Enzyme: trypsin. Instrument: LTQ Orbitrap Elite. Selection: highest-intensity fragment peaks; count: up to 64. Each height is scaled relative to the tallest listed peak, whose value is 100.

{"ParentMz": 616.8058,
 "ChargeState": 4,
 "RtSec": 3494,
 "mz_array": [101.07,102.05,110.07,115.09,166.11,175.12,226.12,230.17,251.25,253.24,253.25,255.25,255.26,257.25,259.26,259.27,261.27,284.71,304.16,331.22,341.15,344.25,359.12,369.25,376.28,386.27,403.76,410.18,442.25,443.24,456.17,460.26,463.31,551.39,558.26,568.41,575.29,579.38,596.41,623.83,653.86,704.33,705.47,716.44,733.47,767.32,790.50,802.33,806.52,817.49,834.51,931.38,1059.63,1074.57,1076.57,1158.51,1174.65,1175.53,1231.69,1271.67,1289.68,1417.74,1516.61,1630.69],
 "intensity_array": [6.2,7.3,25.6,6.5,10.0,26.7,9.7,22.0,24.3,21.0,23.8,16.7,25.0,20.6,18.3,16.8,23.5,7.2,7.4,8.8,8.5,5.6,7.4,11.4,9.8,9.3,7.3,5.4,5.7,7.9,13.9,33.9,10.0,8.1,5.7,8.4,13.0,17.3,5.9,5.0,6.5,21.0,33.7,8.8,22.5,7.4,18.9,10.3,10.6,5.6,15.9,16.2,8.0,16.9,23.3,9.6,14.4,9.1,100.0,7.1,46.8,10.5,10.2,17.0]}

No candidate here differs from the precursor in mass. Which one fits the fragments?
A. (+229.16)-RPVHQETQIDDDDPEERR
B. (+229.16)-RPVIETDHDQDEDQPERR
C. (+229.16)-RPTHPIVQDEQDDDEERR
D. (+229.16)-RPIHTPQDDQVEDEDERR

Answer: D

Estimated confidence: 0.99
Peaks accounted for:
m/z 175.12: y1
m/z 331.22: y2
m/z 166.11: y2 2+
m/z 460.26: y3
m/z 575.29: y4
m/z 704.33: y5
m/z 410.18: y6 2+
m/z 1175.53: y9
m/z 767.32: y12 2+
m/z 1630.69: y13
m/z 386.27: b1
m/z 596.41: b3
m/z 733.47: b4
m/z 834.51: b5
m/z 1059.63: b7
m/z 1174.65: b8
m/z 1289.68: b9
m/z 1417.74: b10
m/z 442.25: y3-H2O
m/z 443.24: y3-NH3
m/z 558.26: y4-NH3
m/z 802.33: y6-NH3
m/z 931.38: y7-NH3
m/z 1158.51: y9-NH3
m/z 1516.61: y12-NH3
m/z 579.38: b3-NH3
m/z 716.44: b4-NH3
m/z 817.49: b5-NH3
m/z 1271.67: b9-H2O
m/z 568.41: a3
m/z 705.47: a4
m/z 806.52: a5
m/z 226.12: int(PQ)
m/z 341.15: int(PQD)
m/z 359.12: int(QDD)
m/z 456.17: int(PQDD)
m/z 101.07: Q immonium
m/z 102.05: E immonium
m/z 110.07: H immonium
m/z 230.17: cleaved tag